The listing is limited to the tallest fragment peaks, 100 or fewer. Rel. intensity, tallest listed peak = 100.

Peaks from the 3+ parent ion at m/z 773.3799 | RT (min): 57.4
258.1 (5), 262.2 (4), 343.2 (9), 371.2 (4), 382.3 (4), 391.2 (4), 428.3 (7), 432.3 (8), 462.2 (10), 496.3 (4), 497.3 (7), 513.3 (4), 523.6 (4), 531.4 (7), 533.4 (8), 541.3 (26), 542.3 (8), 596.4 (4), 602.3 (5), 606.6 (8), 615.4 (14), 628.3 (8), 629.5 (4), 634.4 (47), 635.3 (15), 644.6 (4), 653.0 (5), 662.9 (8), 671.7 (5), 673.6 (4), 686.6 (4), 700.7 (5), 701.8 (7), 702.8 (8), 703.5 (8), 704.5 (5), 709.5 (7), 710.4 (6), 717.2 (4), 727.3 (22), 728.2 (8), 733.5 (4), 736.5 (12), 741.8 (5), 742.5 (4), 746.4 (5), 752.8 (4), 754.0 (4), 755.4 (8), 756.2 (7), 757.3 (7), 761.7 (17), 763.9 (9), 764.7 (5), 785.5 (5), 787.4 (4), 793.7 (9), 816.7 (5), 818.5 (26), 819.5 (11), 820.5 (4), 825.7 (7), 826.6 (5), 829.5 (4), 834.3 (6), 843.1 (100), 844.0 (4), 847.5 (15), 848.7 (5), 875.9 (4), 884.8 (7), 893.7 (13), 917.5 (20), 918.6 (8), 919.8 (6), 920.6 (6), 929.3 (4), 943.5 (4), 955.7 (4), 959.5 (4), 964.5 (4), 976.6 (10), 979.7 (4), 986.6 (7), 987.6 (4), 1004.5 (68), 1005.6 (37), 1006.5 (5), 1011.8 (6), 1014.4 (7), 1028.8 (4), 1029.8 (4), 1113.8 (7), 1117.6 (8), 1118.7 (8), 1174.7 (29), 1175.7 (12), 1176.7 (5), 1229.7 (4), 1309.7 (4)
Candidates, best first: {"LESTQNNLNNTLENVTAAESR": "70%", "LESTQNNLNNTIENVTAAESR": "30%"}
The I/L forms fit the peaks equally well.
Measured neutral mass: 2317.118 Da
Assigned peaks under the best match:
| m/z | ion |
|---|---|
| 262.2 | y_2 |
| 391.2 | y_3 |
| 462.2 | y_4 |
| 533.4 | y_5 |
| 634.4 | y_6 |
| 733.5 | y_7 |
| 847.5 | y_8 |
| 976.6 | y_9 |
| 653.0 | y_12^2+ |
| 787.4 | b_7 |
| 1014.4 | b_9 |
| 1229.7 | b_11 |
| 615.4 | b_11^2+ |
| 736.5 | b_13^2+ |
| 793.7 | b_14^2+ |
| 843.1 | b_15^2+ |
| 893.7 | b_16^2+ |
| 829.5 | y_8-H2O |
| 541.3 | b_5-H2O |
| 662.9 | b_12-H2O^2+ |
| 727.3 | b_13-H2O^2+ |
| 542.3 | b_5-H2O 13C |
| 635.3 | y_6 13C |

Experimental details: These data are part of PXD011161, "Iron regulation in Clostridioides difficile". Source organism: Clostridioides difficile 050-P50-2011. The sample: material: cells (cytoplasmic proteome); genotype: wild type; treatment: high iron; dose: 15 µM iron; time: exponential growth phase; medium: Clostridium difficile minimal medium (CDMM). The enzyme used for digestion was trypsin. Spectra were recorded on LTQ Orbitrap Elite using CID fragmentation. Fragment m/z values are accurate only to about 0.5.